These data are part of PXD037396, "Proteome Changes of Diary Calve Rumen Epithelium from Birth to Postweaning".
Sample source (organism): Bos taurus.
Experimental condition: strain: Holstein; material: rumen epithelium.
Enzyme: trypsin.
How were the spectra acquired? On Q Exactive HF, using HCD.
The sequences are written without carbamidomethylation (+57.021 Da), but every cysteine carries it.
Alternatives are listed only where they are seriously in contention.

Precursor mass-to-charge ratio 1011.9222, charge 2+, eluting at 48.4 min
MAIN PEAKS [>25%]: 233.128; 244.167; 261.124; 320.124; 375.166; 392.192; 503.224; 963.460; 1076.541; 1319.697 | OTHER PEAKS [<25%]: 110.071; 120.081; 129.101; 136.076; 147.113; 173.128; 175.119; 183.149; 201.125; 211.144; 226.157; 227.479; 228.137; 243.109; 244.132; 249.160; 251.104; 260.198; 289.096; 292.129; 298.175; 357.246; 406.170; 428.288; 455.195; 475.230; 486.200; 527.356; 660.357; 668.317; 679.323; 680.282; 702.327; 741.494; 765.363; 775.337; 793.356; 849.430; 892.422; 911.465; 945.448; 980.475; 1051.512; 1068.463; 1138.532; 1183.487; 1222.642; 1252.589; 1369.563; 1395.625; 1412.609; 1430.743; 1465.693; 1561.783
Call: FGDYQCNSAMGICQMLK (0.90)
PTMs: only the fixed ones; Mass error: -8.4 ppm; Cleavages seen: 10 of 16; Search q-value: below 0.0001; Protein match: Arginine--tRNA ligase, cytoplasmic (RARS1, A7YW98); Residues: 110-126; Measured neutral mass: 2021.830 Da
Ion assignments: y1+ +K = 147.113 | y2+ +L = 260.198 | y5+ +CQM = 679.323 | y7+ +GI = 849.430 | y8+ +M = 980.475 | y9+ +A = 1051.512 | y10+ +S = 1138.532 | y11+ +N = 1252.589 | y12+ +C = 1412.609 | b3+ +FGD = 320.124 | y1-H2O+ = 129.101 | y8-NH3+ = 963.460 | a3+ = 292.129 | F immonium = 120.081 | Y immonium = 136.076